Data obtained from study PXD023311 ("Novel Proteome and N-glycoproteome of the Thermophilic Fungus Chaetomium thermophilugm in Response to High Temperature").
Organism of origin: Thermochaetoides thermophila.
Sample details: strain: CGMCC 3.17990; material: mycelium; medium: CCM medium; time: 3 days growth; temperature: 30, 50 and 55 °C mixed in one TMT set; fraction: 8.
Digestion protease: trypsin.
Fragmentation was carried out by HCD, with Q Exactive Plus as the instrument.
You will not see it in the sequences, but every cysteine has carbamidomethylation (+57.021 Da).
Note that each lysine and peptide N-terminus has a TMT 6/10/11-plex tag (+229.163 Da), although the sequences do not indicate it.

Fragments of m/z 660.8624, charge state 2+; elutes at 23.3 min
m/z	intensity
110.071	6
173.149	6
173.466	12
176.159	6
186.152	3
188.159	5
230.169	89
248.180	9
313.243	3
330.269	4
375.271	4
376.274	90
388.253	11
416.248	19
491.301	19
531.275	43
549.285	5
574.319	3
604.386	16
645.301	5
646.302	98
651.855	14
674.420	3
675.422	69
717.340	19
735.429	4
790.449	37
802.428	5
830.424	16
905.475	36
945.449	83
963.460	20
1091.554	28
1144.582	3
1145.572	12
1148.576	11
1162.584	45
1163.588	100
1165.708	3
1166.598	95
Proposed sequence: WDDALDK
Certainty: 0.99
Elemental formula: C54[13C]8H95N11[15N]2O18
Error: -1.9 ppm
Explained intensity: 63%
Backbone bonds with an ion: 6 of 6
Protein: Phosphotransferase (CTHT_0014980, G0S1V6)
Position in protein: 284-290
Measured neutral mass: 1319.710 Da
Order not fixed by the main ion series: none
Peak identities: 646.302 [b3+], 376.274 [y1+], 230.169 [cleaved tag], 945.449 [b6+], 675.422 [y4+], 531.275 [b2+], 790.449 [y5+], 905.475 [y6+], 416.248 [b1+], 491.301 [y2+], 717.340 [b4+], 830.424 [b5+], 604.386 [y3+], 651.855 [p-H2O++], 388.253 [a1+], 802.428 [a5+]